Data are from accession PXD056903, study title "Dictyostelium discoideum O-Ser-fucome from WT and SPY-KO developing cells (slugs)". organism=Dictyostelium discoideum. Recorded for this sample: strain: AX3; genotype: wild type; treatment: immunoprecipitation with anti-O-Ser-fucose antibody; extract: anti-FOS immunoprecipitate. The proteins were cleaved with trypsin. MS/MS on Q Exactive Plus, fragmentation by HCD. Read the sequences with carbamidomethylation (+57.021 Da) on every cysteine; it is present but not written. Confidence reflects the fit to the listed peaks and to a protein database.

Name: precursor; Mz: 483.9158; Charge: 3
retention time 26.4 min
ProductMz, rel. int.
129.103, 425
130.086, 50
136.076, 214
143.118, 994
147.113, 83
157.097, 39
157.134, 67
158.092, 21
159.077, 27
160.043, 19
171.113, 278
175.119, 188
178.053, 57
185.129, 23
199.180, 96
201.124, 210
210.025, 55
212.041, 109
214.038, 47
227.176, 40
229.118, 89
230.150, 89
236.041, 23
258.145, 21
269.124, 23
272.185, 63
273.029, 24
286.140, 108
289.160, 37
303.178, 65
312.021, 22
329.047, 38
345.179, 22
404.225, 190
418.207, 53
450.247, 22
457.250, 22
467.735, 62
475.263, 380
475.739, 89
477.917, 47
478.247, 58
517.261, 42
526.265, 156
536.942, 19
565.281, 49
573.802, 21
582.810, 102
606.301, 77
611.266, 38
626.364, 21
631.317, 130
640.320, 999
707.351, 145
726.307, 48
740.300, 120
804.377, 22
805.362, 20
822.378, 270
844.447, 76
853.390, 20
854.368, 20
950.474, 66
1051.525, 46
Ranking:
  GIDLTKDTMATQR (99%)
Elemental formula: C59H104N18O22S
Theoretical neutral mass: 1448.7293 Da
Cleavages seen: 11 of 12
Order taken from the database: G1-I2
Ions assigned:
a2: 143.118
y1-NH3: 158.092
b2: 171.113
y1: 175.119
internal-ID-CO: 201.124
internal-ID: 229.118
internal-TK: 230.150
a3: 258.145
b3: 286.140
y2: 303.178
internal-TKD: 345.179
y3: 404.225
y4-H2O: 457.250
y4: 475.263
y8++: 475.739
parent-H2O+++: 477.917
parent-H2O+++ M+1: 478.247
y9-H2O++: 517.261
y9++: 526.265
b11-H2O++: 565.281
y10-H2O++: 573.802
y10++: 582.810
y5: 606.301
y11-H2O++: 631.317
y11++: 640.320
y6: 707.351
y7: 822.378
b8: 844.447
y8: 950.474
y9: 1051.525